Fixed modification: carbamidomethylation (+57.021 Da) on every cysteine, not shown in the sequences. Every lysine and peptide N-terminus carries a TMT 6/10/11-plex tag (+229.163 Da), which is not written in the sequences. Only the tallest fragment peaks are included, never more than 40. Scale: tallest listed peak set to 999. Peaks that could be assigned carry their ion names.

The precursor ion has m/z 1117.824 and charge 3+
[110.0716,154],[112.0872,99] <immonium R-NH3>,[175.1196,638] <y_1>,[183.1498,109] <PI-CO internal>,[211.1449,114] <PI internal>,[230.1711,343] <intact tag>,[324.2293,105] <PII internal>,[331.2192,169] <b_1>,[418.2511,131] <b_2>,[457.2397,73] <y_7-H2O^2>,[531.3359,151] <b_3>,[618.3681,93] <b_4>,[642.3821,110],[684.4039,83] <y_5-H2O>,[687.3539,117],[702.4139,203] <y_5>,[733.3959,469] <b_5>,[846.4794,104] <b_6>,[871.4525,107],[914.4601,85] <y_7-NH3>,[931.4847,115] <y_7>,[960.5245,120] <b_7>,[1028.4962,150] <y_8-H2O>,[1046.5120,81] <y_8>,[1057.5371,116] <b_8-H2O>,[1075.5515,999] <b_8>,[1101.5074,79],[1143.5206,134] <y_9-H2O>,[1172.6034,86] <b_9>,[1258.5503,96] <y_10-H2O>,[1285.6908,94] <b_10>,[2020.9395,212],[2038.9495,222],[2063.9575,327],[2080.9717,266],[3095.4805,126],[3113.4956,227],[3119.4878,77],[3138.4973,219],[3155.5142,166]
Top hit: TSLSDLNDPIILS[Phospho]S[Phospho]DDDDDNDRTNRR (highly likely)
Modified residues: phosphorylation on S13 and phosphorylation on S14
Chemical formula: C125[13C]4H214N39[15N]O60P2
Bond coverage: 14 of 25
Protein match: Sentrin-specific protease 6 (SENP6, Q9GZR1)
Species: Homo sapiens
Residues whose order the peaks leave open: I11-D18, N20-D21, R22-R25

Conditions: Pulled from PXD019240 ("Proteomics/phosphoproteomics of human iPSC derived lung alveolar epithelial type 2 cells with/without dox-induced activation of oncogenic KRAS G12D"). The biological source of the sample is Homo sapiens. Protease: trypsin. These spectra were measured on Q Exactive HF-X. Note that fragments of known charge are reported as if singly charged.